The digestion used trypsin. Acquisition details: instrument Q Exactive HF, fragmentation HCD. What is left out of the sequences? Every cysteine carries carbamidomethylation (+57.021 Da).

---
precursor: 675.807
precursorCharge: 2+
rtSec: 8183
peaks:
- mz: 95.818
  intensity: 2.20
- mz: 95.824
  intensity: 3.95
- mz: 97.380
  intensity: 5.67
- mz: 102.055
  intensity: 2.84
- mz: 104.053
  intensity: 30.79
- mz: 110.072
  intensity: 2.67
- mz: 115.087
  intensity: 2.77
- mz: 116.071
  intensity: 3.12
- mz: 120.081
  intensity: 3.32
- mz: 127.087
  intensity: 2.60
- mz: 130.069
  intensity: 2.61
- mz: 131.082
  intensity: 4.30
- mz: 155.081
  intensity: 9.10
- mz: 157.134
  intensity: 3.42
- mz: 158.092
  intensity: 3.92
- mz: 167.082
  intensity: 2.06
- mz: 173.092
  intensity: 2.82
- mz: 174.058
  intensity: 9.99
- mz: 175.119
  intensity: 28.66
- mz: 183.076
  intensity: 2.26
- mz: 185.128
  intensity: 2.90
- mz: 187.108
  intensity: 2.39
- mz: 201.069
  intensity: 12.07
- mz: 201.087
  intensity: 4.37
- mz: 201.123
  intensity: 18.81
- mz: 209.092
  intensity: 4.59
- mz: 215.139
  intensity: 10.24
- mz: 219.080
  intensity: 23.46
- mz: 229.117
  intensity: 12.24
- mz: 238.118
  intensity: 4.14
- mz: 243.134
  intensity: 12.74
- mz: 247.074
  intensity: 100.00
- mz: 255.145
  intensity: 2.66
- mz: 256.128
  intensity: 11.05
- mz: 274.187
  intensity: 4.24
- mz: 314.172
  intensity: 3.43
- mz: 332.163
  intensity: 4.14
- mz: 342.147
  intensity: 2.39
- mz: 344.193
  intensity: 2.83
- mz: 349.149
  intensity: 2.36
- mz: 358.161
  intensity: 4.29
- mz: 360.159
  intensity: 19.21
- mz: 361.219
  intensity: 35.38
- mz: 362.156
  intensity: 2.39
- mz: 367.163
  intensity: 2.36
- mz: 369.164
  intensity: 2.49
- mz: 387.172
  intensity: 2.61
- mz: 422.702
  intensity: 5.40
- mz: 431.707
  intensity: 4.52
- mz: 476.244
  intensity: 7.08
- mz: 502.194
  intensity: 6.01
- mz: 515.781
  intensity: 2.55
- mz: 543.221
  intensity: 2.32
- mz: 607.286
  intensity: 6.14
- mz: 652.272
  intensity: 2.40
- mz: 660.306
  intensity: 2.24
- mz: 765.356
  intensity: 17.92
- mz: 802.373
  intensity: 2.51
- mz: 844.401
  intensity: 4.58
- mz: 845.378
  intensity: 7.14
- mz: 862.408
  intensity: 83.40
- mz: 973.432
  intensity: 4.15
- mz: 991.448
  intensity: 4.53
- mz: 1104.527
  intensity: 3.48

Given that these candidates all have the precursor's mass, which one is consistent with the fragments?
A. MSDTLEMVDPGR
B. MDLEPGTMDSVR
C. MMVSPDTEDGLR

The peptide is MDLEPGTMDSVR (B). Ion matches (b and y): 2 for A, 12 for B and 2 for C.

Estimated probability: 99%
Identified fragments:
102.055: immonium E
104.053: immonium M
127.087: int. PG-CO
155.081: int. PG
158.092: y1-NH3
175.119: y1
187.108: int. SV
201.123: int. DL-CO
215.139: int. LE-CO
219.080: a2
229.117: int. DL
238.118: int. PGT-H2O
243.134: int. LE
247.074: b2
256.128: int. PGT
274.187: y2
332.163: a3
342.147: b3-H2O
344.193: y3-NH3
358.161: int. DLE
360.159: b3
361.219: y3
387.172: int. PGTM
422.702: y8-H2O++
431.707: y8++
476.244: y4
502.194: int. PGTMD
607.286: y5
765.356: y7
844.401: y8-H2O
845.378: y8-NH3
862.408: y8
973.432: y9-H2O
991.448: y9
1104.527: y10